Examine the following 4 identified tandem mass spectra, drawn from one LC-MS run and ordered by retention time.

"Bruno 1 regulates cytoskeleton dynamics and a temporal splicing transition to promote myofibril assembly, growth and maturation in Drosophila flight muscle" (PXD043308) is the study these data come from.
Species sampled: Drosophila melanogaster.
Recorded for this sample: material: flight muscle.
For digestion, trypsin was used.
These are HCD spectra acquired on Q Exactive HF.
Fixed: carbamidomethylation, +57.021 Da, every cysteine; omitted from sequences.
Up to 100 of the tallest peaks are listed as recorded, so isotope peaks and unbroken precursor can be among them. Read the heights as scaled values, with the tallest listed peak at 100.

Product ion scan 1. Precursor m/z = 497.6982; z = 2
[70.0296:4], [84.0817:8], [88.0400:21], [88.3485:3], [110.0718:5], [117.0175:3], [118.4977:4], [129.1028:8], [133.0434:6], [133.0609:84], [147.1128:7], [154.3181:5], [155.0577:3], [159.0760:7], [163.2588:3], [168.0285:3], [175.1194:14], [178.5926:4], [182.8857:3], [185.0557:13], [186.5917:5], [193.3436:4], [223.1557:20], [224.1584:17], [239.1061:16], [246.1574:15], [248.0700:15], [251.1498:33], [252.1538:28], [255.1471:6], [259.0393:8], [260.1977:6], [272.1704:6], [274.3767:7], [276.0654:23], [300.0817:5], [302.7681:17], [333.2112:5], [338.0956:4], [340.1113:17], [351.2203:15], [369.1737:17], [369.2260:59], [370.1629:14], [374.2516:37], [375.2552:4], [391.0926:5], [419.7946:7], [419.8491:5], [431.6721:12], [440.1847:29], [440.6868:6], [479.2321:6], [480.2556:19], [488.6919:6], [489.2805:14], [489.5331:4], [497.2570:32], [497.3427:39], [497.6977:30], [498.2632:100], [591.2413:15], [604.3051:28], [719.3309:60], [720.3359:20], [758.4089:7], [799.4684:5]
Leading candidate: DCDDDARK (confident)
Explained intensity: 32%
Bonds covered: 6 of 7
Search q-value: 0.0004
Observed mass: 993.382 Da
Fragment annotation:
84.0817  immonium K-NH3
88.0400  a1
129.1028  y1-H2O
133.0434  immonium C(cam)
147.1128  y1
248.0700  a2
276.0654  b2
374.2516  y3
375.2552  y3 isotope
391.0926  b3
431.6721  y7-NH3^2
440.1847  y7^2
440.6868  y7^2 isotope
488.6919  p-H2O^2
489.2805  y4
497.6977  p^2
604.3051  y5
719.3309  y6
720.3359  y6 isotope

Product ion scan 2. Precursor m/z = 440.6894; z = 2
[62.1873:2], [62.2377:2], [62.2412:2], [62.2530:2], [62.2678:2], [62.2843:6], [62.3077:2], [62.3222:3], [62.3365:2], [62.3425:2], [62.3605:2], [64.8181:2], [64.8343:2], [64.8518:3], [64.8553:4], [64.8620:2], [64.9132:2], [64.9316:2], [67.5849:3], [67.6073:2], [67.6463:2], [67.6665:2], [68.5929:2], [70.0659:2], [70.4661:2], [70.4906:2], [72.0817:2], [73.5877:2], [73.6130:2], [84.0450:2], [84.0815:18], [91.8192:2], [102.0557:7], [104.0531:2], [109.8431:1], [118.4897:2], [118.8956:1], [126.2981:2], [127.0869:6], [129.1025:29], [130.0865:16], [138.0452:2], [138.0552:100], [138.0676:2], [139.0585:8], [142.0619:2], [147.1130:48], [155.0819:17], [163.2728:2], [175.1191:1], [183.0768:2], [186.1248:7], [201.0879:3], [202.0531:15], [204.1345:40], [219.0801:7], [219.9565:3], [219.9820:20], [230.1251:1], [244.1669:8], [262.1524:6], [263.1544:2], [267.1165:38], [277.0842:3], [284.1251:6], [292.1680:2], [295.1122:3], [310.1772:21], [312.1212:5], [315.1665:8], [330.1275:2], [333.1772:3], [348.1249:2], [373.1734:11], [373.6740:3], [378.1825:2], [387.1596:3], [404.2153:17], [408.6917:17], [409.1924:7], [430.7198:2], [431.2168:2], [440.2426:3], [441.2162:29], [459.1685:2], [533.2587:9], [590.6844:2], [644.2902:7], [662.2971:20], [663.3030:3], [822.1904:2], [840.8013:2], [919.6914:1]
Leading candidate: AM[+15.9949]EEAEGK (confident)
Explained intensity: 43%
Bonds covered: 6 of 7
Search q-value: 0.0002
Observed mass: 879.364 Da
Fragment annotation:
84.0450  immonium E-H2O
84.0815  immonium K-NH3
102.0557  immonium E
104.0531  immonium M
129.1025  y1-H2O
130.0865  y1-NH3
147.1130  y1
155.0819  b2-CH4SO
186.1248  y2-H2O
204.1345  y2
219.0801  b2
284.1251  b3-CH4SO
312.1212  int(EEA-H2O)
315.1665  y3-H2O
330.1275  int(EEA)
333.1772  y3
348.1249  b3
404.2153  y4
408.6917  p-CH4SO^2
409.1924  p-CH4SO^2 isotope
533.2587  y5
644.2902  y6-H2O
662.2971  y6
663.3030  y6 isotope

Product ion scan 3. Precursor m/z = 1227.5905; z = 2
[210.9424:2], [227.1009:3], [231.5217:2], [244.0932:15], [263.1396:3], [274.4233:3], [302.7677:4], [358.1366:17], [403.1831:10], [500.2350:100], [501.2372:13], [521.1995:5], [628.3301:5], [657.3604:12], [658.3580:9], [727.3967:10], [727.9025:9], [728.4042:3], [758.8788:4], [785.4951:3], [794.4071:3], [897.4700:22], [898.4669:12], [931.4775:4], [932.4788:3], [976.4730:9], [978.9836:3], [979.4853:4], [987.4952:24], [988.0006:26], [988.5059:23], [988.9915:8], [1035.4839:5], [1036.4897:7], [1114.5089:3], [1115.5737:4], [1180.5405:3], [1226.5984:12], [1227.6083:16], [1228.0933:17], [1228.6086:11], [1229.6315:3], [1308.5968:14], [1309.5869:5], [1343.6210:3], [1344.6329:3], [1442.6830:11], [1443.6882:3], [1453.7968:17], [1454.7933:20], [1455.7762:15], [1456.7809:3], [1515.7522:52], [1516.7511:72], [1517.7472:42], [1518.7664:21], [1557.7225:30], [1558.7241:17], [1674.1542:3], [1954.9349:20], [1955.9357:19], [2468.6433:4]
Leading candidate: VYIEQEQHSTQVDPTAKPPESA (fairly confident)
Explained intensity: 33%
Bonds covered: 8 of 21
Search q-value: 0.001
Observed mass: 2453.166 Da
Fragment annotation:
263.1396  b2
403.1831  y4
500.2350  y5
501.2372  y5 isotope
628.3301  y6
897.4700  y9
898.4669  y9 isotope
1114.5089  b9
1343.6210  b11
1344.6329  b11 isotope
1442.6830  b12
1443.6882  b12 isotope
1557.7225  b13
1558.7241  b13 isotope
1954.9349  b17
1955.9357  b17 isotope

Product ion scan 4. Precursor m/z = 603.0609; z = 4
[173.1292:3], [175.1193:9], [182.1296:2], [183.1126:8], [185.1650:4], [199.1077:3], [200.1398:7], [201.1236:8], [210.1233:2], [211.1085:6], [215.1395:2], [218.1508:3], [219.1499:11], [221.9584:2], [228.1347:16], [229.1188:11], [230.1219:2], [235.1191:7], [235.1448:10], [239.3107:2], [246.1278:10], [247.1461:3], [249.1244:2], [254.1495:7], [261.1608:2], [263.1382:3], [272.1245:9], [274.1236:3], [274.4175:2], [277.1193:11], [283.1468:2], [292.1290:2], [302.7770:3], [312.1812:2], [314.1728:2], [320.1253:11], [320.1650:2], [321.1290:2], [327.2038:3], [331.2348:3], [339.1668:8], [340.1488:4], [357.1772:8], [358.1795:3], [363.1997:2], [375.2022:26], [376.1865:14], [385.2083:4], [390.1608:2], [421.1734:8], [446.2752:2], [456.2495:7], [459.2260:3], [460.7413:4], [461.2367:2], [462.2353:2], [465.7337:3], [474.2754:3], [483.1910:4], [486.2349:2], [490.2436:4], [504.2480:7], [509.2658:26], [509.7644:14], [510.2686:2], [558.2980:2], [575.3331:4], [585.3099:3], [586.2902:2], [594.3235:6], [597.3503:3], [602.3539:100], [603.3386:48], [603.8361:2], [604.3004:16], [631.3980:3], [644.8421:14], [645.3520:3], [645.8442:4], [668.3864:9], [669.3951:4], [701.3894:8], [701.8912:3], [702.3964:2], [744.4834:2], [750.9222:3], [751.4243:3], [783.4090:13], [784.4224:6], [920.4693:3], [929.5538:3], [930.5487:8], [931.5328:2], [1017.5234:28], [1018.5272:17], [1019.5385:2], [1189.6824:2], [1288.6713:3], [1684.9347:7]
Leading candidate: DGFYVEPTVITGLPHDASVVHR (confident)
Explained intensity: 29%
Bonds covered: 13 of 21
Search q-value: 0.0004
Observed mass: 2408.214 Da
Fragment annotation:
175.1193  y1
247.1461  y4-NH3^2
292.1290  a3
312.1812  y2
320.1253  b3
321.1290  b3 isotope
460.7413  y8^2
483.1910  b4
509.2658  y9^2
509.7644  y9^2 isotope
510.2686  y9^2 2nd isotope
585.3099  y11-H2O^2
594.3235  y11^2
597.3503  y5
644.8421  y12^2
668.3864  y6
669.3951  y6 isotope
701.3894  y13^2
701.8912  y13^2 isotope
702.3964  y13^2 2nd isotope
750.9222  y14^2
751.4243  y14^2 isotope
783.4090  y7
920.4693  y8
1017.5234  y9
1018.5272  y9 isotope
1019.5385  y9 2nd isotope
1288.6713  y12